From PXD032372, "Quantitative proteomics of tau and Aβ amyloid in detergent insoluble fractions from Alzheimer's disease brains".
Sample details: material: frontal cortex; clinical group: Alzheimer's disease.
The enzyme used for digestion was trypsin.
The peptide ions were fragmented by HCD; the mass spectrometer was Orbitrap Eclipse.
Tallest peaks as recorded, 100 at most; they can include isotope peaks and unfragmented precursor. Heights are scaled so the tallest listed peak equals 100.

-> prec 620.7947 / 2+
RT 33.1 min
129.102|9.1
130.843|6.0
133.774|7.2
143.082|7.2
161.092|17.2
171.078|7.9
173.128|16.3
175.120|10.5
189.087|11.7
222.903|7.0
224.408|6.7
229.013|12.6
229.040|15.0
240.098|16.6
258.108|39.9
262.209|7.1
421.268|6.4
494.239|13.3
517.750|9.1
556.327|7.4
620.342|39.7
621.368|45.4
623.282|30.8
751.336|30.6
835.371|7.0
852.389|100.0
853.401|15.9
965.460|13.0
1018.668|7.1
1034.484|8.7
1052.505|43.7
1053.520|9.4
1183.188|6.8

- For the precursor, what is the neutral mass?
  Take the m/z, subtract 1.00728, multiply what remains by 2, and you get 1239.575 Da.

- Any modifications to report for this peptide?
  No reportable modification.

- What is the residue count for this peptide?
  It contains 11 residues.

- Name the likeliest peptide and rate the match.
  STSITQETMSR (confidence 0.99)

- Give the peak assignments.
  161.092 a2 | 171.078 b2-18 | 175.120 y1 | 189.087 b2 | 258.108 b3-18 | 494.239 y4 | 517.750 y9-18^2 | 623.282 y5 | 751.336 y6 | 852.389 y7 | 1034.484 y9-18 | 1052.505 y9

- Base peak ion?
  m/z 852.389 is due to y7, that is, the last 7 residues (TQETMSR), charge 1+.